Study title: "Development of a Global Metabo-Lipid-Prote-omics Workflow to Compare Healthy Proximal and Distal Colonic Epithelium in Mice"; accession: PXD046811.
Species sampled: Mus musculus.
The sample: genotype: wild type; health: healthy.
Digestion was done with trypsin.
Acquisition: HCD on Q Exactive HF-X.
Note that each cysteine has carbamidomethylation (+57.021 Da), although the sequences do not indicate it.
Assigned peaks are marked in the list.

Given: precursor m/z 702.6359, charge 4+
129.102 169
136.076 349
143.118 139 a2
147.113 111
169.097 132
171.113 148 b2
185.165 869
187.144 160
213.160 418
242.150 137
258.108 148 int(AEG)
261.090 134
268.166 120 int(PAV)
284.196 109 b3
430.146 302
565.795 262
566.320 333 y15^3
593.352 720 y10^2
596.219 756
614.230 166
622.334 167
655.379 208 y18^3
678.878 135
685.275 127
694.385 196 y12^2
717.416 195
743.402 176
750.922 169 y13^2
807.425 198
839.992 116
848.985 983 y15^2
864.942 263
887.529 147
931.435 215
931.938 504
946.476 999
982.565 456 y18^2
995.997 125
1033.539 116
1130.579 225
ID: GLLSSAEGEPAVPVLSN[Deamidated]HRPPQPLKGR
Estimated confidence: 0.85
Runners-up: other [0.15]
Mods: deamidation on N17; Intensity explained: 33%; Species: Mus musculus; Stretches of unproven order: G1-L2, S4-E9, P10-V12, P13-V14, S16-N17, H18-R27